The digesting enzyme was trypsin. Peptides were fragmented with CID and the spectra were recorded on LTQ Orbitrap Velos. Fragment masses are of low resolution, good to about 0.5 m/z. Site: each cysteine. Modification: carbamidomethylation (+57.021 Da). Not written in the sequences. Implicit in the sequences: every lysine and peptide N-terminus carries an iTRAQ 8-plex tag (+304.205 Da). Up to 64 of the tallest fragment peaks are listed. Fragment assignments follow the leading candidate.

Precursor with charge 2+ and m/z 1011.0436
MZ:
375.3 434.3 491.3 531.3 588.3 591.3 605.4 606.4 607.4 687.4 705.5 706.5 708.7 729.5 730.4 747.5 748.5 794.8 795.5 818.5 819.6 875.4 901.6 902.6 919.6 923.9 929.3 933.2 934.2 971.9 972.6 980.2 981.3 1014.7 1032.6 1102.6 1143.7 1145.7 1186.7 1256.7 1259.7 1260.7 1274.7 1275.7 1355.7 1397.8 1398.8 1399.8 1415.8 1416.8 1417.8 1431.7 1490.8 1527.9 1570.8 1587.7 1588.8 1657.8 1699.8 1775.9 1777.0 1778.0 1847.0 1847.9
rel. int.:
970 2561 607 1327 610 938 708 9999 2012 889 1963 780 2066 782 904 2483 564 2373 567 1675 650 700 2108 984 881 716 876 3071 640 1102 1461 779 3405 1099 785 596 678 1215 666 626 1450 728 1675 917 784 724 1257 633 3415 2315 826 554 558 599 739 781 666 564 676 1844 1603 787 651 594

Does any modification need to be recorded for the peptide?
The answer is no.

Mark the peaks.
375.3,y3
531.3,y4
747.5,y6
1102.6,y9
1415.8,y12
708.7,y12++
794.8,y14++
434.3,b1
491.3,b2
606.4,b3
705.5,b4
818.5,b5
919.6,b6
1032.6,b7
1145.7,b8
1274.7,b9
1490.8,b11
1775.9,b13
1847.0,b14
729.5,y6-H2O
730.4,y6-NH3
972.6,y8-NH3
1186.7,y10-NH3
1397.8,y12-H2O
1398.8,y12-NH3
1570.8,y14-NH3
588.3,b3-H2O
687.4,b4-H2O
901.6,b6-H2O
1014.7,b7-H2O
1256.7,b9-H2O
607.4,b3 isotope
706.5,b4 isotope
748.5,y6 isotope
819.6,b5 isotope
902.6,b6-H2O isotope
1275.7,b9 isotope
1399.8,y12-NH3 isotope
1416.8,y12 isotope
1777.0,b13 isotope
1847.9,b14 isotope

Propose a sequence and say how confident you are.
EGDVLTLLESEREAR
Match confidence: very strong

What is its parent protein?
Small ribosomal subunit protein eS28 (Rps28, P62859, Rattus norvegicus), residues 52 to 66.

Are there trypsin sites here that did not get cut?
Missed cleavages: 1; C-terminal to R12.

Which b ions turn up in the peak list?
b1, b2, b3, b4, b5, b6, b7, b8, b9, b11, b13 and b14.

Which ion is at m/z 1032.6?
The peak at m/z 1032.6 is assigned to b7, which represents the first 7 residues (EGDVLTL), charge 1+.